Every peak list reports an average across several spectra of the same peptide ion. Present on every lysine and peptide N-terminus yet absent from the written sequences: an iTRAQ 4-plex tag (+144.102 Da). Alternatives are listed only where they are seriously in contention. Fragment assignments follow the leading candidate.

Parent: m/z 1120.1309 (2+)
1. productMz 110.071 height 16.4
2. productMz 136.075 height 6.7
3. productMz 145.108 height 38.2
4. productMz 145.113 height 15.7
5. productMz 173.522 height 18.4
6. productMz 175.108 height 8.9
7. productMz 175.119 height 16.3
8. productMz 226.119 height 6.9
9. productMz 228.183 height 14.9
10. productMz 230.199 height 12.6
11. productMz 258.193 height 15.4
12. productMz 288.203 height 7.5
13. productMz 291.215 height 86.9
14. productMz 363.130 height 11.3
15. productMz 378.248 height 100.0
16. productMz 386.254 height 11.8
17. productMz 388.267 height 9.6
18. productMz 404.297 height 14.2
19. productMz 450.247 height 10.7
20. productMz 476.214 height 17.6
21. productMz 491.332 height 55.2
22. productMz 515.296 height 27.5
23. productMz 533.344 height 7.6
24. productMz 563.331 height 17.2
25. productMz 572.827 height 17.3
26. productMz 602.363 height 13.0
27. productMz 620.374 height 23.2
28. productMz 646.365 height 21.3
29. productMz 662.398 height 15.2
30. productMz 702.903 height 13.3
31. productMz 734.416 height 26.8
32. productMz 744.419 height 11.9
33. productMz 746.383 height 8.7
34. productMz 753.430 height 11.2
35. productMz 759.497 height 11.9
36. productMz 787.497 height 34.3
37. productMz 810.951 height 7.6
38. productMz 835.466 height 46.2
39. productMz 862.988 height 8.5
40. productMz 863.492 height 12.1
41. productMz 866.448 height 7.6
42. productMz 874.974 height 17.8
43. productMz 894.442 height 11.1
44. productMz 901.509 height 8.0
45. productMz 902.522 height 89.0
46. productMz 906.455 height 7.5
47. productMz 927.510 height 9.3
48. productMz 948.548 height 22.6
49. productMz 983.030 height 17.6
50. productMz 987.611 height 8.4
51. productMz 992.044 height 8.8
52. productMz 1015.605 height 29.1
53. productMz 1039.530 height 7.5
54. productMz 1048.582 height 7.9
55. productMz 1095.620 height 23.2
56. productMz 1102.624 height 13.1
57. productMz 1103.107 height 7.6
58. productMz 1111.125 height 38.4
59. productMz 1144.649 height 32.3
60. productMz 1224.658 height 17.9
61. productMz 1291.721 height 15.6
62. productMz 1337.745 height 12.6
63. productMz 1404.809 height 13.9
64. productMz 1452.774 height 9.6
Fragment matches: 291.215 (y1 +K), 378.248 (y2 +S), 491.332 (y3 +L), 620.374 (y4 +E), 734.416 (y5 +N), 835.466 (y6 +T), 948.548 (y7 +L), 1095.620 (y8 +F), 1224.658 (y9 +E), 1337.745 (y10 +I), 1452.774 (y11 +D), 862.988 (y12++ +K), 927.510 (y13++ +E), 258.193 (b1 +I), 386.254 (b2 +Q), 515.296 (b3 +E), 787.497 (b4 +K), 902.522 (b5 +D), 1015.605 (b6 +I), 1144.649 (b7 +E), 572.827 (b7++), 1291.721 (b8 +F), 646.365 (b8++), 1404.809 (b9 +L), 702.903 (b9++), 753.430 (b10++ +T), 874.974 (b12++ +NE), 602.363 (y4-H2O), 983.030 (y14-NH3++), 744.419 (b10-H2O++), 230.199 (a1), 759.497 (a4), 987.611 (a6), 1111.125 (prec-H2O++), 145.108 (cleaved tag), 863.492 (y12++ isotope)
ID: IQEKDIEFLTNELSK
Chance of being right: 99%
Elemental formula: C92[13C]9H167N22[15N]3O31
Intensity explained: 75%

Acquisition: The origin of the sample is Plasmodium falciparum. Method used for fragmentation: HCD.